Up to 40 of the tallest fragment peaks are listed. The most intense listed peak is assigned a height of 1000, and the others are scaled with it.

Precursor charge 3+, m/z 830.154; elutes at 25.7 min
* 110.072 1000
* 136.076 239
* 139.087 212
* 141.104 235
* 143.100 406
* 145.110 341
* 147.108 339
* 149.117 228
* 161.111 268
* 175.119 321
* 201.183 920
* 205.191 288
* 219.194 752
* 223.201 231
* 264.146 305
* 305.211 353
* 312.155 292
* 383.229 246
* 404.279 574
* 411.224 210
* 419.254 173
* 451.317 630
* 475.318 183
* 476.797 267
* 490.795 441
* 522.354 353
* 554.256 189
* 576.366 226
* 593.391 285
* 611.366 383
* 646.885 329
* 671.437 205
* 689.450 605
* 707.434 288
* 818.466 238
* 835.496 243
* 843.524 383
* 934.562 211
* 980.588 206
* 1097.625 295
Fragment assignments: {"110.07": "H immonium", "451.32": "y1", "689.45": "b4", "404.28": "b1", "490.80": "b7^2+", "843.52": "b6", "611.37": "b9^2+", "305.21": "whole tag", "522.35": "y2", "646.89": "b10^2+", "1097.63": "y7", "707.43": "y4", "593.39": "y3", "383.23": "internal-ATLP", "835.50": "y5", "136.08": "Y immonium", "818.47": "y5-NH3", "576.37": "b3", "934.56": "y6", "980.59": "b7", "671.44": "b4-H2O", "475.32": "b2"}
Proposed peptide: (+304.21)-VATLPGHIQAVYVQNAAK(+304.21)
Chance of being right: 99%
Modified residues: an iTRAQ 8-plex tag on the N-terminus and an iTRAQ 8-plex tag on K18
Formula: C99[13C]14H186N30[15N]2O30
Matched intensity: 57%
Cleavages seen: 15 of 17
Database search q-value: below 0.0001
Neutral mass: 2487.440 Da
Order taken from the database: P5-G6, I8-Q9

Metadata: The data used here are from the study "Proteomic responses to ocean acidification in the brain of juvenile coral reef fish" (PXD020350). The sample was prepared from Acanthochromis polyacanthus. Sample conditions: material: whole brain; time: juvenile, 5 weeks old; extract: protein, tryptic peptides, SCX fractionated; mixed channels: control and elevated CO2 (short-term, long-term, inter-generational) for sensitive and tolerant parental phenotypes. The protease used was trypsin. Acquired on Q Exactive HF.